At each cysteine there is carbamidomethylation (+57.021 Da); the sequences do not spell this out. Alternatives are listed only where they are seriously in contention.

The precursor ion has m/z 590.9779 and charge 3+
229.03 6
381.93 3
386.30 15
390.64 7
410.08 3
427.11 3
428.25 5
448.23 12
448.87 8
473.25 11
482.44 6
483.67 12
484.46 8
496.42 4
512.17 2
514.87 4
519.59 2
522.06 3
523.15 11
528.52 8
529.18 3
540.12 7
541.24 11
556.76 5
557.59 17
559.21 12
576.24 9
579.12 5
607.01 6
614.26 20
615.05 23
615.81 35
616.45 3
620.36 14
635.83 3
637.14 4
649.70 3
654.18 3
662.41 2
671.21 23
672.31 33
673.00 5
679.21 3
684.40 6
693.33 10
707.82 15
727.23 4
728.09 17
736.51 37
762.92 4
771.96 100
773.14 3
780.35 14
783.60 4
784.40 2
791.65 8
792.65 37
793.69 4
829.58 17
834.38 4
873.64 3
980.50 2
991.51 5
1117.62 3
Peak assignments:
- 771.96: y14 2+
- 736.51: y13 2+
- 615.81: y10 2+
- 672.31: y11 2+
- 829.58: y15 2+
- 386.30: y3
- 707.82: y12 2+
- 780.35: y6
- 620.36: y5
- 559.21: y9 2+
- 541.24: b6
- 473.25: y4
- 693.33: b13 2+
- 576.24: b11 2+
- 684.40: b13-H2O 2+
- 991.51: b10
- 428.25: b5
- 496.42: b10 2+
- 1117.62: y9
- 980.50: y8
Top candidate: LDAGAIIHSLCFSPNR
Estimated probability: 99%
Other candidates: nothing close
Chemical formula: C77H123N23O23S
Matched intensity: 52%
Protein match: Small ribosomal subunit protein RACK1y (RACK1B, Q6L4F8)
Position in protein: 248-263
Taxon: Oryza sativa
Stretches of unproven order: S9-L10, P14-R16

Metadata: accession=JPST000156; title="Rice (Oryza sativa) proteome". In terms of species, the sample is from Oryza sativa. Shotgun proteogenomics of undifferentiated cultured rice cells to build a proteome database that maps peptides to the rice genome and finds novel gene features. Tryptic digests were analysed unfractionated or after strong cation exchange or isoelectric focusing fractionation. Experimental condition: material: undifferentiated cultured cells; extract: tryptic digest; fraction: IEF fraction 5. For digestion, trypsin was used. Instrument: LTQ Orbitrap. Fragment masses are of low resolution, good to about 0.5 m/z.